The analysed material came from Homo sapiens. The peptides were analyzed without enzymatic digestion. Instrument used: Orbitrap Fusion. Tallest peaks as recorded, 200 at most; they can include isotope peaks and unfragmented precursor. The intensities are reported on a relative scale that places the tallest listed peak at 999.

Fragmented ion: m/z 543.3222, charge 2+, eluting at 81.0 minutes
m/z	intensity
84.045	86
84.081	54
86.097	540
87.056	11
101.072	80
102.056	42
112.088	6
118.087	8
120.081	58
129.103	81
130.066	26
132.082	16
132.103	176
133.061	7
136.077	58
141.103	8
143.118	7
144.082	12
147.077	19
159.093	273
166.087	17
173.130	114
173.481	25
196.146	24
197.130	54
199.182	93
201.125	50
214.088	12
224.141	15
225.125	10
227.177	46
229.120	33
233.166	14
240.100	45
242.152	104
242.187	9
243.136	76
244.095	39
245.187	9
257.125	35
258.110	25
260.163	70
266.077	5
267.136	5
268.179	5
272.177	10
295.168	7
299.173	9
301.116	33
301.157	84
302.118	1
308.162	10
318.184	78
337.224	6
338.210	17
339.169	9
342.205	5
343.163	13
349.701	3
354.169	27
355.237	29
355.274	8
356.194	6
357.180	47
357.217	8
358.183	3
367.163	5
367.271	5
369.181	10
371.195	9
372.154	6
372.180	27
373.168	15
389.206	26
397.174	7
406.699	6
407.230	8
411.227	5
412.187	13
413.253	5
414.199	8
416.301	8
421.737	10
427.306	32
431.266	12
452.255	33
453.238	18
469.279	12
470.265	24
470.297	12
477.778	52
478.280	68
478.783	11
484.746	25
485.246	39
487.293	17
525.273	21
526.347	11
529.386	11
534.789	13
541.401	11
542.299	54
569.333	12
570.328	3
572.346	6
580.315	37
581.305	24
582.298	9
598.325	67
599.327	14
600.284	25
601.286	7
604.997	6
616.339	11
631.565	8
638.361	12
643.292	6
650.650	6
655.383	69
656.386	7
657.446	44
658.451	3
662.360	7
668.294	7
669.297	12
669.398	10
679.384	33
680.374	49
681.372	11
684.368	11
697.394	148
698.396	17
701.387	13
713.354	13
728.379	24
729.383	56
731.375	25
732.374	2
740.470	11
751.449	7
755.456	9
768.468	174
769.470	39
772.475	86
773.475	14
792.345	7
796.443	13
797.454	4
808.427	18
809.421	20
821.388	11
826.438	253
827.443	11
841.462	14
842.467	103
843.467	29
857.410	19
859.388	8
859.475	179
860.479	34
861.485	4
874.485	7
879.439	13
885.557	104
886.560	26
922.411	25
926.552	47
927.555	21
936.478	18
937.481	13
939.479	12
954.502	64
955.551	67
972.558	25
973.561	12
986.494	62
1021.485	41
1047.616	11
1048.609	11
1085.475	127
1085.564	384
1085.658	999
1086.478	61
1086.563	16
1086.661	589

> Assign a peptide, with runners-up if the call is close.
#1 LLKDGQLWL [0.99]

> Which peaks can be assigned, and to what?
84.045 = Q-NH3 immonium | 84.081 = K-NH3 immonium | 86.097 = L/I immonium | 101.072 = Q immonium | 132.103 = y1 | 159.093 = W immonium | 199.182 = a2 | 227.177 = b2 | 299.173 = internal GQL | 301.116 = internal DGQ | 302.118 = internal DGQ M+1 | 318.184 = y2 | 355.274 = b3 | 357.217 = internal LKD | 414.199 = internal DGQL | 431.266 = y3 | 470.297 = b4 | 477.778 = b8 2+ | 638.361 = b6-NH3 | 655.383 = b6 | 656.386 = b6 M+1 | 731.375 = y6 | 732.374 = y6 M+1 | 740.470 = a7 | 751.449 = b7-NH3 | 768.468 = b7 | 769.470 = b7 M+1 | 841.462 = y7-H2O | 859.475 = y7 | 860.479 = y7 M+1 | 861.485 = y7 M+2 | 972.558 = y8 | 973.561 = y8 M+1
Probably co-isolated: QLLDQVEQI, 2+, precursor 543.30. Ions: 242.152 = b2 | 260.163 = y2 | 355.237 = b3 | 389.206 = y3 | 470.265 = b4 | 598.325 = b5 | 616.339 = y5 | 697.394 = b6 | 826.438 = b7 | 954.502 = b8